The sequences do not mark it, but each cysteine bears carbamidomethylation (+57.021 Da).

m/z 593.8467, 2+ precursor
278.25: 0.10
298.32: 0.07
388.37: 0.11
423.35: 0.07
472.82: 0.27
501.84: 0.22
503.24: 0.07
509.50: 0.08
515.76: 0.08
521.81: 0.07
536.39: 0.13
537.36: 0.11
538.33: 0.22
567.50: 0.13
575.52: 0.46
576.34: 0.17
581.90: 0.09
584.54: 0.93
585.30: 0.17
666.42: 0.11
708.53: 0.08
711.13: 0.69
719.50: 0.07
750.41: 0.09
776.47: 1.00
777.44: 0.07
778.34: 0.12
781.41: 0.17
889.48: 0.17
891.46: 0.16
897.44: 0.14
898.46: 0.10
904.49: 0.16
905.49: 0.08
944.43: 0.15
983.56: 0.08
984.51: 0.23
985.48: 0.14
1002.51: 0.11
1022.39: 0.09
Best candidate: LALLCEVALGK, 0.99
Molecular formula: C53H95N13O15S; Mass error: -0.2 ppm; Bonds covered: 5 of 10; Measured neutral mass: 1185.679 Da; Residues the ladder does not order: L1-A2, C5-V7, A8-L9, G10-K11
Fragment ions: y7+ 776.47, precursor-H2O++ 584.54, y9-H2O+ 984.51, y9++ 501.84, y8+ 889.48, b7-H2O+ 781.41, y9-H2O+ iso1 985.48, y9+ 1002.51, y4+ 388.37, b9+ 983.56, b3+ 298.32, y7+ iso1 777.44

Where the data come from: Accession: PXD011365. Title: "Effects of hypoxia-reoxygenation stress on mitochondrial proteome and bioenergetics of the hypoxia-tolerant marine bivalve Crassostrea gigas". Species: Magallana gigas. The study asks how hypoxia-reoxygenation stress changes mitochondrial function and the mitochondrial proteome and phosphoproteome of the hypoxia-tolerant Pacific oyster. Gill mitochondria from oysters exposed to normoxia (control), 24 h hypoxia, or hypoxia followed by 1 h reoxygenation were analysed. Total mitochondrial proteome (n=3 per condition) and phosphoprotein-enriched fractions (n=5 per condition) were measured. Recorded for this sample: material: gill mitochondria; extract: phosphoprotein-enriched mitochondrial proteins. The digesting enzyme was trypsin. MS2 resolution: low (0.5 m/z tolerance).